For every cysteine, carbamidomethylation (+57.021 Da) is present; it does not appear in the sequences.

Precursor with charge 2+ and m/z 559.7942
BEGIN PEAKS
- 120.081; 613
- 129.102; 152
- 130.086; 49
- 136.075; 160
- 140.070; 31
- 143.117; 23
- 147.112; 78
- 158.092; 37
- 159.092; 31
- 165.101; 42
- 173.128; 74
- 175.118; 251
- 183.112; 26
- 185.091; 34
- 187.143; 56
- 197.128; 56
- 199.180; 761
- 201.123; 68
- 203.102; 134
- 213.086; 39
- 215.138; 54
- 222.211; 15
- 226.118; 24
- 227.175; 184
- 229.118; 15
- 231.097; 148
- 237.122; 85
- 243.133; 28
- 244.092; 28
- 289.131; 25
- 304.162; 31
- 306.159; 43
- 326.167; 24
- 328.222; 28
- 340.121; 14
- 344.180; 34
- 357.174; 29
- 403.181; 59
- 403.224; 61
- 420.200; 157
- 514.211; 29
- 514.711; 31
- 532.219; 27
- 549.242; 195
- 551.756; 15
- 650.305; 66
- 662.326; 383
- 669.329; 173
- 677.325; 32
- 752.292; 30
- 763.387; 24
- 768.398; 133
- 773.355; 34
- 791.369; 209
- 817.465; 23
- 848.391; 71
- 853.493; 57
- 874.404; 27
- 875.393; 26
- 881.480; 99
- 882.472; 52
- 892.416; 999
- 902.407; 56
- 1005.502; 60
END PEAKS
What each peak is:
m/z 158.092: y1-17
m/z 175.118: y1
m/z 187.143: int. IT-28
m/z 197.128: int. IT-18
m/z 199.180: a2
m/z 203.102: int. TE-28
m/z 213.086: int. TE-18
m/z 215.138: int. IT
m/z 227.175: b2
m/z 231.097: int. TE
m/z 243.133: int. EI
m/z 244.092: int. EN
m/z 289.131: y2-17
m/z 306.159: y2
m/z 328.222: b3
m/z 344.180: int. ITE
m/z 357.174: int. IEN
m/z 420.200: y3
m/z 532.219: y4-17
m/z 549.242: y4
m/z 662.326: y5
m/z 773.355: y6-18
m/z 791.369: y6
m/z 874.404: y7-18
m/z 875.393: y7-17
m/z 892.416: y7
m/z 1005.502: y8
Matches:
1) LITEIENMR 99%
Modified residues: none; Chemical formula: C47H83N13O16S; Intensity explained: 61%; Bonds covered: 8 of 8; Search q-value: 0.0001; Protein: Pre-mRNA-processing factor 39 (Prpf39, Q8K2Z2); Observed mass: 1117.574 Da

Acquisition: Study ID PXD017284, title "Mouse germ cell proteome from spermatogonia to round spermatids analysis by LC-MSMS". Sample organism: Mus musculus. Conditions of this sample: material: male germ cells; fraction: fraction 2. Digested with trypsin. The fragmentation method was HCD, and the measurements were made on Q Exactive HF.